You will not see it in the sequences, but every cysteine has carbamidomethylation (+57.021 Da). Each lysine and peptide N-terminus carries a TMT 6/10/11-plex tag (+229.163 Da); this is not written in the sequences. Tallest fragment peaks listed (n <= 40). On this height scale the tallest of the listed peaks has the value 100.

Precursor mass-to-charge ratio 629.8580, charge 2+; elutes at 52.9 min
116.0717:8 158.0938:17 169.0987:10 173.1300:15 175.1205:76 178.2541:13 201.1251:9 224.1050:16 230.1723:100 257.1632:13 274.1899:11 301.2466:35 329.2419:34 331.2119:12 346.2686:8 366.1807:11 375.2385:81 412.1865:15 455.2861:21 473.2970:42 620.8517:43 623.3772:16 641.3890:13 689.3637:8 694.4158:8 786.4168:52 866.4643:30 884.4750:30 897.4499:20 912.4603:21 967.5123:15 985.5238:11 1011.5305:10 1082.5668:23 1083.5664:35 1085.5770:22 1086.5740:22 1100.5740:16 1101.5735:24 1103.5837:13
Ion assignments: no ion series assigned
Proposed peptide: unknown

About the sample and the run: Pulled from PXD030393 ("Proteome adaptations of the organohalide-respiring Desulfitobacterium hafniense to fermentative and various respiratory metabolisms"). The origin of the sample is Desulfitobacterium hafniense DCB-2. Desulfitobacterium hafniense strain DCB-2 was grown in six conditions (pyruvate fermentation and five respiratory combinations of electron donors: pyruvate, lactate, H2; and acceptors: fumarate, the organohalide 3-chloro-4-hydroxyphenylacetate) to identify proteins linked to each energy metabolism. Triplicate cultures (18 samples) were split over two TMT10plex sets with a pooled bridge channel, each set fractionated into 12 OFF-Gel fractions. Sample conditions: strain: DCB-2; material: cells; extract: OFF-Gel peptide fraction; fraction: 07. Digestion protease: trypsin. Mass spectrometer: Orbitrap Fusion Lumos. Fragmentation method: HCD.